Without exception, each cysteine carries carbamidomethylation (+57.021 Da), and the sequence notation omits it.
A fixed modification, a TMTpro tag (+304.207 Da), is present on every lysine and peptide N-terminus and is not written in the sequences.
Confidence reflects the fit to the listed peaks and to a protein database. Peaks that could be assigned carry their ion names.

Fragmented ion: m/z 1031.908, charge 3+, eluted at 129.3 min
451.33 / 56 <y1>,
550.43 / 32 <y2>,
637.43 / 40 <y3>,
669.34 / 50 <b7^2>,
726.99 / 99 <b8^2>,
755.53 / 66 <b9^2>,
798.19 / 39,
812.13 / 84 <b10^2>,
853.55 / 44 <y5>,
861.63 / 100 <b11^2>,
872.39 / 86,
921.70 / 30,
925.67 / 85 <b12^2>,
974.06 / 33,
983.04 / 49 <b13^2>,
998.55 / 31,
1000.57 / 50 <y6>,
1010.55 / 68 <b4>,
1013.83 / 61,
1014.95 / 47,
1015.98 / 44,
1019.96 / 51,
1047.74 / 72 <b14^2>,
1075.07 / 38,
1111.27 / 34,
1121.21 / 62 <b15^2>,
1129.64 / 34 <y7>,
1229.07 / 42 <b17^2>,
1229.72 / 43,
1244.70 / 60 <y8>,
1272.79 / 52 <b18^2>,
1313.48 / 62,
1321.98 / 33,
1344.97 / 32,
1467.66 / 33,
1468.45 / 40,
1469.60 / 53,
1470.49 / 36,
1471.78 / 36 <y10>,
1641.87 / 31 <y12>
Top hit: KSSVVLDDGLVQDEFSESVK
Est. probability: 0.99
PTMs: only the fixed ones
Molecular formula: C118[13C]21H228N26[15N]6O45
Calculated mass: 3092.7063 Da
Protein's organism: Homo sapiens
Neutral mass: 3092.702 Da

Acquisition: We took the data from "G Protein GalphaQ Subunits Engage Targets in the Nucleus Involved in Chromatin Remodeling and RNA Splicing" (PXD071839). Species: Homo sapiens. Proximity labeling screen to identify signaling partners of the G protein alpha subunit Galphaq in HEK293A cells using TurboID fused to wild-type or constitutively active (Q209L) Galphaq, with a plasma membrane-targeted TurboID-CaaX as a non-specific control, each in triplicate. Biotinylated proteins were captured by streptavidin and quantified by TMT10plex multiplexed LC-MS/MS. Conditions of this sample: strain: HEK293A; material: cells; extract: streptavidin pulldown of biotinylated proteins; multiplexed conditions: Galphaq(Q209L)-TurboID, Galphaq(wild type)-TurboID, TurboID-CaaX control. Digestion was done with trypsin. Mass spectrometer: Orbitrap Fusion. Fragmentation method: CID. The fragment scans are low resolution (about ±0.5 m/z).